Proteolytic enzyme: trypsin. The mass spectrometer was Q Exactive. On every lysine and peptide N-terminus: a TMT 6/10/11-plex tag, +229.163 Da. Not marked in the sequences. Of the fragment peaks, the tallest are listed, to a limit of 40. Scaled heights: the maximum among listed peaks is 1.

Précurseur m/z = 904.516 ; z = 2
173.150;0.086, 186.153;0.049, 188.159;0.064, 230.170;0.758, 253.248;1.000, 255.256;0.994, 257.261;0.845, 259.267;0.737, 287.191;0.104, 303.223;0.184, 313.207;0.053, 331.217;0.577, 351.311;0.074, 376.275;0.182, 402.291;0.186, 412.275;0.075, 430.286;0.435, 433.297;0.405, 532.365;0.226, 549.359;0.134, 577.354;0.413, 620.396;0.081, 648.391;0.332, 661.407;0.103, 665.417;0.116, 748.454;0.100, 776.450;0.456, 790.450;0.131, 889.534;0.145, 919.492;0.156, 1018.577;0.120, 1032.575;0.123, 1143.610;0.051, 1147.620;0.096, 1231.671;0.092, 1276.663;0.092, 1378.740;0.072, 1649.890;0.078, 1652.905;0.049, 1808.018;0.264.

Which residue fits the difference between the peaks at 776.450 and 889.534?
Between the peaks lies a gap of 113.084, matching leucine or isoleucine (L/I), for which the residue mass is 113.084.

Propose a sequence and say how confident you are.
TVFAQIEEEVGK
Estimated confidence: 99%
Next best: none in contention

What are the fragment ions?
230.170 is whole tag, 303.223 is a1, 331.217 is b1, 376.275 is y1, 402.291 is a2, 412.275 is b2-H2O, 430.286 is b2, 433.297 is y2, 532.365 is y3, 549.359 is a3, 577.354 is b3, 620.396 is a4, 648.391 is b4, 661.407 is y4, 748.454 is a5, 776.450 is b5, 790.450 is y5, 889.534 is b6, 919.492 is y6, 1018.577 is b7, 1032.575 is y7, 1143.610 is y8-NH3, 1147.620 is b8, 1231.671 is y9, 1276.663 is b9, 1378.740 is y10, 1808.018 is prec

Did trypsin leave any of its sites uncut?
Missed cleavages: none.